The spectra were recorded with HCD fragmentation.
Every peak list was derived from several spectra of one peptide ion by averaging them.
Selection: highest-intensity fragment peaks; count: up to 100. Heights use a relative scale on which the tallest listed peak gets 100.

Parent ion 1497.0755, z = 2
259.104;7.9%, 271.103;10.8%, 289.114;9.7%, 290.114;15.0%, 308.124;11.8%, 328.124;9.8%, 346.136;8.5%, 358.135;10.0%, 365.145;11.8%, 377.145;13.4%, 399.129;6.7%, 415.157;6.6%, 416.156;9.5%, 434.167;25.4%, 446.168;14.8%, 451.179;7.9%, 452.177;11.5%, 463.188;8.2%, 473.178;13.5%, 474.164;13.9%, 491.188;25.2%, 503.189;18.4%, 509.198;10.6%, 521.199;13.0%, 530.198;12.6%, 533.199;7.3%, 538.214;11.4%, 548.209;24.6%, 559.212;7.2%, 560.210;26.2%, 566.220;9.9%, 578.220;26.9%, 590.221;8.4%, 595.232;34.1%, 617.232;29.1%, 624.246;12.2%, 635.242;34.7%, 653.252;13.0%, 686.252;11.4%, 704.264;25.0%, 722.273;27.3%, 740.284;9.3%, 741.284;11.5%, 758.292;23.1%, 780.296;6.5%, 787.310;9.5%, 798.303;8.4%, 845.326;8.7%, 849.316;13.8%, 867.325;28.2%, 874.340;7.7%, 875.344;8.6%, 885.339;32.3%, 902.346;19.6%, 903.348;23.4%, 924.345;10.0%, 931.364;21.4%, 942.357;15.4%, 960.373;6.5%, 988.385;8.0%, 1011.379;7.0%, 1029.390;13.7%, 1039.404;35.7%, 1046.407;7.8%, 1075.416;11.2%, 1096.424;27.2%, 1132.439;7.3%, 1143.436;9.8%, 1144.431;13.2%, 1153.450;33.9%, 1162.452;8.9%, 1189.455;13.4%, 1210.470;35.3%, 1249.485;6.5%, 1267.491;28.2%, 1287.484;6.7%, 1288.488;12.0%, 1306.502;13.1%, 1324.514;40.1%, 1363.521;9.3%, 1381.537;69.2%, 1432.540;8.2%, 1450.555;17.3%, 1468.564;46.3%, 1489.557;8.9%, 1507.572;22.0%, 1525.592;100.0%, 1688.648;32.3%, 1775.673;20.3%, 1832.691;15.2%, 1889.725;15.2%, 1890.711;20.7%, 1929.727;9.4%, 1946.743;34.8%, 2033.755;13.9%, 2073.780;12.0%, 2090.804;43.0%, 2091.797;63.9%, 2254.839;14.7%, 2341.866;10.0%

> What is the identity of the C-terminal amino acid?
Glycine, written G.

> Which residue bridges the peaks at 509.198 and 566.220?
The spacing of 57.022 matches glycine (G), whose residue mass is 57.021.

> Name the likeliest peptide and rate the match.
GSYGSGGSSYGSGGGSYGSGGGGGGHGSYGSGSSSGG
Est. probability: 99%

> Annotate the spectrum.
  451.179 y6
  538.214 y7
  595.232 y8
  758.292 y9
  845.326 y10
  902.346 y11
  1039.404 y12
  1096.424 y13
  1153.450 y14
  1210.470 y15
  1267.491 y16
  1324.514 y17
  1381.537 y18
  1688.648 y21
  1775.673 y22
  1832.691 y23
  1889.725 y24
  1946.743 y25
  2090.804 y27
  308.124 b3
  365.145 b4
  452.177 b5
  509.198 b6
  566.220 b7
  653.252 b8
  740.284 b9
  903.348 b10
  960.373 b11
  1468.564 b17
  1525.592 b18
  2091.797 b26
  1046.407 b26^2
  289.114 y4-18
  1249.485 y16-18
  1306.502 y17-18
  1363.521 y18-18
  290.114 b3-18
  434.167 b5-18
  491.188 b6-18
  548.209 b7-18
  635.242 b8-18
  722.273 b9-18
  885.339 b10-18
  942.357 b11-18
  1029.390 b12-18
  1143.436 b14-18
  1287.484 b16-18
  1450.555 b17-18
  1507.572 b18-18
  2073.780 b26-18
  875.344 a10
  259.104 int(GSGG)
  1144.431 b14-18 M+1
  1890.711 y24 M+1

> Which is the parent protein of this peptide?
Keratin, type II cytoskeletal 1 (KRT1, P04264), residues 550 to 586.